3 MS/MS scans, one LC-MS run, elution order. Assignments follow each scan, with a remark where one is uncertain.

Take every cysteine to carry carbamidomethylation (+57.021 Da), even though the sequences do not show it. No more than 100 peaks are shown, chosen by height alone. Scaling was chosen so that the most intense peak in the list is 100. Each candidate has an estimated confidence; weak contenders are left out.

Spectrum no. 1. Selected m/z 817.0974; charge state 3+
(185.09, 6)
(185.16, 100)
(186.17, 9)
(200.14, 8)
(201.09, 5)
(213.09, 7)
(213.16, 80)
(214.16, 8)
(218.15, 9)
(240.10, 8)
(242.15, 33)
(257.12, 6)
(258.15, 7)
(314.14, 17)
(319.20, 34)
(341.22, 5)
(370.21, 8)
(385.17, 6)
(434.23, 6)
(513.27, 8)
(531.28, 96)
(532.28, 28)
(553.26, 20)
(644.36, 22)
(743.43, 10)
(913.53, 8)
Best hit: none found

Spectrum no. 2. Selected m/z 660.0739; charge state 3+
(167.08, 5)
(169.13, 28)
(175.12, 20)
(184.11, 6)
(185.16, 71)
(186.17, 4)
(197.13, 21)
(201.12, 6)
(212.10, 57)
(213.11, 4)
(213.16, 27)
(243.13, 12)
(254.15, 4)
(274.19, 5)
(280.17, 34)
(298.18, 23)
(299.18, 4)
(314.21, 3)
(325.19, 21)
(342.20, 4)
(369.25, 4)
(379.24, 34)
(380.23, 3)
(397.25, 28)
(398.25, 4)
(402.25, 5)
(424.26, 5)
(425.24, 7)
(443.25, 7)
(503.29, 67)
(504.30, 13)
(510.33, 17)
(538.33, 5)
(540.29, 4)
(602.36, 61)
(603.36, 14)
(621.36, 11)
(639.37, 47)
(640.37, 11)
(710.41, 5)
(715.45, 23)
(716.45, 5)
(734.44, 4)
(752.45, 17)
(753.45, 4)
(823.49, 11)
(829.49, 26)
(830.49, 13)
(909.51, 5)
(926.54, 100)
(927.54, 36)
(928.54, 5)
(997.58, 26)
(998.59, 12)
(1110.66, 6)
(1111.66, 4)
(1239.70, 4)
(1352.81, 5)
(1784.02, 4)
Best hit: unassigned

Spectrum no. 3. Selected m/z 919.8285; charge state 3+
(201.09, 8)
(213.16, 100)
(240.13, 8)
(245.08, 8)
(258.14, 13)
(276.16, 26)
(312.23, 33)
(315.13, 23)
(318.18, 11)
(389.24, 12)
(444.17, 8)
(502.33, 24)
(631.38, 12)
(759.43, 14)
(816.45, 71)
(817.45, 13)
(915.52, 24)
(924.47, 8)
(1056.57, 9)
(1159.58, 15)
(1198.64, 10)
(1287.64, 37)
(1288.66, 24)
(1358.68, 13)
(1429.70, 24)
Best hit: not identified

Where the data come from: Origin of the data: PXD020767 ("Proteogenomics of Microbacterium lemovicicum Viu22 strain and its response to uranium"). The sample is from Microbacterium sp. LEw-1055. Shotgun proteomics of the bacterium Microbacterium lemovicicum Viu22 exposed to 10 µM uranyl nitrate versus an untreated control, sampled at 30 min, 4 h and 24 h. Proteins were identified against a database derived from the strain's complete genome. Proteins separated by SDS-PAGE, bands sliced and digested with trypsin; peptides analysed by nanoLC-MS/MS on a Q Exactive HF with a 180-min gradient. Protein cleavage by trypsin. Instrument: Q Exactive HF.